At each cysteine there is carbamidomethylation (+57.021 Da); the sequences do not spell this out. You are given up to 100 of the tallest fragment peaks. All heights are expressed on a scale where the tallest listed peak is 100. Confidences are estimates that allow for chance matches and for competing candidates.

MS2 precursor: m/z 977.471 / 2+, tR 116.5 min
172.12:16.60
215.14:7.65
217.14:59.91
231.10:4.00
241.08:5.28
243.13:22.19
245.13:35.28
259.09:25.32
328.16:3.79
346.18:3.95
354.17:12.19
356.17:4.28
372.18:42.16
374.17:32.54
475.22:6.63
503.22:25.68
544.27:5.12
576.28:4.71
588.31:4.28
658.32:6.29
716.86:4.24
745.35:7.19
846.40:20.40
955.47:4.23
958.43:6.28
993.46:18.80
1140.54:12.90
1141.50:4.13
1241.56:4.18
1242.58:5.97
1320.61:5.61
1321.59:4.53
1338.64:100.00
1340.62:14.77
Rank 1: MLEELPTFFTSNYSFK
Confidence in the match: 99%
Bonds covered: 10 of 15
From protein: Primosomal protein DnaI (dnaI, A0AAX1K212)
Protein's organism: Streptococcus mutans
Measured neutral mass: 1952.927 Da
Peak annotations: 1338.64 [y11], 217.14 [a2], 372.18 [internal LEE], 245.13 [b2], 374.17 [b3], 503.22 [b4], 259.09 [internal EE], 243.13 [internal LE], 846.40 [y7], 993.46 [y8], 1140.54 [y9], 354.17 [internal LEE-18], 215.14 [internal LE-28], 745.35 [y6], 475.22 [a4], 658.32 [y5], 1320.61 [y11-18], 241.08 [internal EE-18], 544.27 [y4], 1321.59 [y11-17], 356.17 [b3-18], 231.10 [internal EE-28], 346.18 [a3]

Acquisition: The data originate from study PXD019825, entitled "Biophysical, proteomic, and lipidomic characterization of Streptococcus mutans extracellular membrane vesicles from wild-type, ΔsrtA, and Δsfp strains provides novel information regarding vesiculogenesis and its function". The sample derives from Streptococcus mutans serotype C. Sample conditions: material: cytoplasmic membrane; medium: Terleckyj defined medium; genotype: sfp deletion. The proteins were cleaved with trypsin. The peptides were measured on Q Exactive HF.